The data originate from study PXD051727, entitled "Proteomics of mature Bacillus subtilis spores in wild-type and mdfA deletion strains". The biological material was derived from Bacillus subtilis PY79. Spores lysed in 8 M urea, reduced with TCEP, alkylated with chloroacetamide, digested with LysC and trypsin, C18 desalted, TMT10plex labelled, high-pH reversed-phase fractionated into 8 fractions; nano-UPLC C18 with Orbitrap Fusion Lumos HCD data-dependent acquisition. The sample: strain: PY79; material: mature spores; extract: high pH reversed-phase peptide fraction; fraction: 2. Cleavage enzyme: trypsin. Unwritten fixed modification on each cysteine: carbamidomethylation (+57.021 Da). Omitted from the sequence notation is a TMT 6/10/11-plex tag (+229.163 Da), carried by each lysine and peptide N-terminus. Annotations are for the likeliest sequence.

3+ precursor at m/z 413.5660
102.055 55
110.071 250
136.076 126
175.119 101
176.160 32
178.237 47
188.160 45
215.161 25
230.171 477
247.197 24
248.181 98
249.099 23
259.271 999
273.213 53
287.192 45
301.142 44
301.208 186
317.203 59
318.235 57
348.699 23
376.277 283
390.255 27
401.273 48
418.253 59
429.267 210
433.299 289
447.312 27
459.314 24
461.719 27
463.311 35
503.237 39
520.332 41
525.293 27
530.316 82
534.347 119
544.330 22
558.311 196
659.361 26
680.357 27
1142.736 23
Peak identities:
- y1, 376.277
- y2, 433.299
- y3, 534.347
- b1, 301.208
- b2, 429.267
- b3, 558.311
- a1, 273.213
- a2, 401.273
- a3, 530.316
- imm. E, 102.055
- intact tag, 230.171
Candidate: AQEM(+15.99)TGK
Certainty: 99%
Formula: C46[13C]8H93N11[15N]2O17S
Theoretical neutral mass: 1237.6742 Da
Error: +1.6 ppm
Intensity explained: 45%
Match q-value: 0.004
From protein: UPF0354 protein YtpQ (ytpQ, O34496)
Position in protein: 80-86
Species: Bacillus subtilis
Precursor neutral mass: 1237.676 Da
Order not fixed by the main ion series: none